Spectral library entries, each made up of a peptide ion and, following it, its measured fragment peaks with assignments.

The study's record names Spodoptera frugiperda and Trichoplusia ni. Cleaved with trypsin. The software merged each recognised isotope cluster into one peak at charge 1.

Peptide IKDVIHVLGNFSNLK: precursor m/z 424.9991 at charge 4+
[
120.073 [5]
120.081 [85] "imm F"
121.400 [3]
129.093 [5]
129.103 [66] "y1-H2O+"
130.087 [10] "y1-NH3+"
134.146 [4]
147.113 [28] "y1+"
153.697 [5]
169.134 [4]
173.107 [4]
181.061 [5]
185.164 [4]
187.108 [5]
197.129 [32]
200.071 [5]
200.140 [10]
202.083 [11] "internal SN"
209.055 [19]
210.185 [5]
217.097 [25]
245.094 [18]
254.005 [5]
254.150 [6]
260.196 [26] "y2+"
297.191 [5]
302.118 [6]
310.214 [10]
314.114 [100]
325.190 [22]
326.173 [10]
328.131 [78]
357.212 [28] "b3+"
374.243 [33] "y3+"
381.157 [8]
444.250 [7]
461.275 [70] "y4+"
462.927 [6]
465.247 [21] "internal DVIH"
488.302 [6] "b9++"
564.322 [8]
608.339 [9] "y5+"
706.423 [52] "b6+"
805.493 [26] "b7+"
1109.986 [6]
1116.966 [6]
]
Posterior probability: 99%

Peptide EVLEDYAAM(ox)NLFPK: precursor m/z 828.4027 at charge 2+
[
129.103 [7] "y1-H2O+"
136.076 [7] "imm Y"
147.113 [14] "y1+"
183.113 [20]
201.124 [100] "a2+"
211.108 [15] "b2-H2O+"
215.139 [17] "internal LE-CO"
226.155 [11] "y2-H2O+"
229.118 [77] "b2+"
243.134 [32] "internal LE"
244.166 [83] "y2+"
245.077 [9] "internal ED"
262.086 [6] "internal M(ox)N"
279.099 [6] "internal DY"
324.191 [23] "b3-H2O+"
333.123 [8] "internal AM(ox)N"
340.151 [5] "internal LED-H2O"
342.203 [17] "b3+"
350.136 [5] "internal DYA"
358.161 [50] "internal LED"
375.162 [8]
391.234 [47] "y3+"
404.160 [4] "internal AAM(ox)N"
408.142 [6] "internal EDY"
421.175 [5] "internal DYAA"
446.206 [9] "internal AM(ox)NL"
453.238 [8] "b4-H2O+"
461.166 [4]
471.243 [4] "b4+"
479.179 [6] "internal EDYA"
493.232 [6]
504.315 [6] "y4+"
517.243 [10]
532.205 [6]
568.269 [11]
586.268 [6] "b5+"
593.276 [5]
618.365 [12] "y5+"
647.290 [5]
663.293 [4]
664.319 [8]
680.311 [4]
701.403 [10] "y6-CH4SO+"
731.335 [11]
765.400 [22] "y6+"
772.440 [28] "y7-CH4SO+"
795.335 [11]
810.346 [4]
836.435 [53] "y7+"
843.477 [30] "y8-CH4SO+"
860.376 [7]
907.480 [53]
924.379 [13]
1006.540 [26] "y9-CH4SO+"
1037.458 [6]
1070.534 [43] "y9+"
1121.563 [46] "y10-CH4SO+"
1167.531 [4]
1185.561 [71] "y10+"
1250.607 [39] "y11-CH4SO+"
1296.591 [8] "y11-H2O+"
1314.604 [49] "y11+"
1363.683 [19] "y12-CH4SO+"
1427.686 [26] "y12+"
]
Posterior probability: 95%